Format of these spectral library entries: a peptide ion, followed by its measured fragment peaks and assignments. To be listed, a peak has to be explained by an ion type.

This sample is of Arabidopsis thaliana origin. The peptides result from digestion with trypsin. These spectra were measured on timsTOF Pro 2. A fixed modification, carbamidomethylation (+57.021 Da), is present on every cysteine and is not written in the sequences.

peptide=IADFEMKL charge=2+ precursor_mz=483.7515
260.202	7	y2+
300.157	6	b3+
409.695	8	b7-NH3++
418.200	7	b7++
502.266	4	y4-H2O+
667.343	30	y5+
782.375	100	y6+
836.394	17	y7-NH3+
853.407	83	y7+
Match probability: 0.98